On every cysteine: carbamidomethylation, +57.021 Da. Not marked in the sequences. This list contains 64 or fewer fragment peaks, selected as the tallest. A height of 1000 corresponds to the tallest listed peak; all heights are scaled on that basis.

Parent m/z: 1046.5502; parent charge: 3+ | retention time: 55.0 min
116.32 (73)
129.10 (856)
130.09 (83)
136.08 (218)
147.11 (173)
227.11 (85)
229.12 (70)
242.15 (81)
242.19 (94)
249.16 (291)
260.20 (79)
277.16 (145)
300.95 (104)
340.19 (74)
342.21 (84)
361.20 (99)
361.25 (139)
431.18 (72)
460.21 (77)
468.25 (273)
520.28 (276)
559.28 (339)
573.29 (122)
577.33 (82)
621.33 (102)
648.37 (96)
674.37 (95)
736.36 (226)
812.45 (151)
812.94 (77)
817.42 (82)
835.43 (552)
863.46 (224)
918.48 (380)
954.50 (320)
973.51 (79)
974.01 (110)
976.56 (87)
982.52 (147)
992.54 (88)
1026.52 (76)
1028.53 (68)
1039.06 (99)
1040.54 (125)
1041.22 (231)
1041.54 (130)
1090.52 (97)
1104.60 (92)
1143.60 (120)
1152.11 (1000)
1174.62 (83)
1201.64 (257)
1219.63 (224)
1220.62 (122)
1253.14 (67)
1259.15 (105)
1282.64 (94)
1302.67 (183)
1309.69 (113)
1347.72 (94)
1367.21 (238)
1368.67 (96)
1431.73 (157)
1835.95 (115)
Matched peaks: y1 +K = 147.11, y2 +I = 260.20, y3 +T = 361.25, y5 +TD = 577.33, y6 +A = 648.37, y8 +SQ = 863.46, y10 +QL = 1104.60, y11 +D = 1219.63, y12 +K = 1347.72, y12++ = 674.37, y14++ +YL = 812.45, y16 +PD = 1835.95, y16++ = 918.48, y17++ +Q = 982.52, y18++ +L = 1039.06, y20++ +PE = 1152.11, y21++ +V = 1201.64, y22++ +D = 1259.15, y23++ +T = 1309.69, y24++ +D = 1367.21, y25+++ +K = 954.50, b2 +YL = 277.16, b4 +KD = 520.28, b5 +T = 621.33, b6 +D = 736.36, b7 +V = 835.43, b10 +PEL = 1174.62, b11 +Q = 1302.67, y1-H2O = 129.10, y1-NH3 = 130.09, y2-H2O = 242.19, y17-H2O++ = 973.51, y17-NH3++ = 974.01, y20-NH3++ = 1143.60, b7-H2O = 817.42, a2 = 249.16, p-H2O+++ = 1040.54, internal PE = 227.11, internal LQ = 242.15, internal PEL = 340.19, internal DTDV = 431.18, internal KDTD = 460.21, internal PELQ = 468.25, imm. Y = 136.08
Best hit: YLKDTDVPELQPDYLKDQLSQATDTIK
Match probability: 0.99
Runners-up: none in contention
Modified residues: none | Molecular formula: C139H221N33O49 | Mass error: +15.0 ppm | Share of listed intensity explained: 79% | Cleavages seen: 19 of 26 | Order not fixed by the main ion series: Y1-L2, P8-E9, P12-D13, Y14-L15, Q18-L19, S20-Q21, T23-D24

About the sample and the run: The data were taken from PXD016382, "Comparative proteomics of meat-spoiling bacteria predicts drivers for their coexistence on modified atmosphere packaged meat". The proteins underwent trypsin digestion. Instrument and fragmentation method: Q Exactive HF-X, HCD.